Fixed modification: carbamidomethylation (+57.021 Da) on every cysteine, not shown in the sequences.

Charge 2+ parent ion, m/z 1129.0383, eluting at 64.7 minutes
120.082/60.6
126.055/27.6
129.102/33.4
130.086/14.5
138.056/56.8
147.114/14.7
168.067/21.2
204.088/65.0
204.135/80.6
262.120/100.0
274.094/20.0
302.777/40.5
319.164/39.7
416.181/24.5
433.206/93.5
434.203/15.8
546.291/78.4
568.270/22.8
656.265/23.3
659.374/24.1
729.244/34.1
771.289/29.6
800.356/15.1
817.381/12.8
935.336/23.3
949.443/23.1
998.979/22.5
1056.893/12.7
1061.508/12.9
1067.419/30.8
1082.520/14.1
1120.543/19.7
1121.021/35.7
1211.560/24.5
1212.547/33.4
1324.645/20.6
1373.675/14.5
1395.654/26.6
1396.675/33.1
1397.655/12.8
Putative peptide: FNVGTDDIAIEESNAIINDGK, carrying a sodium ion in place of a proton (+21.982 Da) at an undetermined site, strong, 90%
Fragment assignments:
120.082/60.6 [imm. F]
126.055/27.6 [?]
129.102/33.4 [y1-H2O+]
130.086/14.5 [y1-NH3+]
138.056/56.8 [?]
147.114/14.7 [y1+]
168.067/21.2 [?]
204.088/65.0 [?]
204.135/80.6 [y2+]
262.120/100.0 [b2+]
274.094/20.0 [?]
302.777/40.5 [?]
319.164/39.7 [y3+]
416.181/24.5 [y4-NH3+]
433.206/93.5 [y4+]
434.203/15.8 [?]
546.291/78.4 [y5+]
568.270/22.8 [?]
656.265/23.3 [?]
659.374/24.1 [y6+]
729.244/34.1 [?]
771.289/29.6 [?]
800.356/15.1 [?]
817.381/12.8 [?]
935.336/23.3 [?]
949.443/23.1 [?]
998.979/22.5 [?]
1056.893/12.7 [?]
1061.508/12.9 [?]
1067.419/30.8 [?]
1082.520/14.1 [y10+]
1120.543/19.7 [?]
1121.021/35.7 [?]
1211.560/24.5 [y11+]
1212.547/33.4 [?]
1324.645/20.6 [y12+]
1373.675/14.5 [?]
1395.654/26.6 [?]
1396.675/33.1 [?]
1397.655/12.8 [?]

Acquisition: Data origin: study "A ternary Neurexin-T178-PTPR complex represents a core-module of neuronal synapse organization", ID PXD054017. Species in the dataset: Mus musculus and Rattus norvegicus. The protein sample was treated with trypsin for digestion. Fragmentation by HCD.